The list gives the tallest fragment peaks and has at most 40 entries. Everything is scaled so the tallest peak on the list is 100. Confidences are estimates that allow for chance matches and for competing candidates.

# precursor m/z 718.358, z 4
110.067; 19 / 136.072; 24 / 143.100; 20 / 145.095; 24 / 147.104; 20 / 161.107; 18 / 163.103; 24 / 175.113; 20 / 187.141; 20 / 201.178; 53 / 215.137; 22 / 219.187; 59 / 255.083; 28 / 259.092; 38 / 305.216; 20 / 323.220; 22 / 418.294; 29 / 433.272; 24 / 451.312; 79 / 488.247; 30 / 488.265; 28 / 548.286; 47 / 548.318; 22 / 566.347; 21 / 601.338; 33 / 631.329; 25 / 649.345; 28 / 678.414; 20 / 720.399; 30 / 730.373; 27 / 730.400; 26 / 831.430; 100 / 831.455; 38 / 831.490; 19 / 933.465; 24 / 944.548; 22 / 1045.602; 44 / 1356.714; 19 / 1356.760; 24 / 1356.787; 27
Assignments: 488.265 is y4, 601.338 is y5 +I, 730.373 is y6 +E, 831.430 is y7 +T, 1356.760 is y12, 433.272 is b1 +[iTRAQ8plex]-Q, 649.345 is b3 +DT, 631.329 is b3-18, 933.465 is b7-18
Ranked matches: {"[iTRAQ8plex]-QDTAGSSAESEFPTLTLTEIQNAR": "high, 90%"}
Molecular formula: C114[13C]7H196N33[15N]O46 | Theoretical neutral mass: 2869.4248 Da | Share of listed intensity explained: 26% | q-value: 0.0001

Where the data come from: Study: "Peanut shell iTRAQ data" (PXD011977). Taxonomy: Arachis hypogaea. Recorded for this sample: run type: fraction series; material: shell; extract: high-pH reversed-phase peptide fraction; itraq channels: mixed treatment conditions. The peptides come from proteins digested with trypsin. Spectrometer: TripleTOF 5600.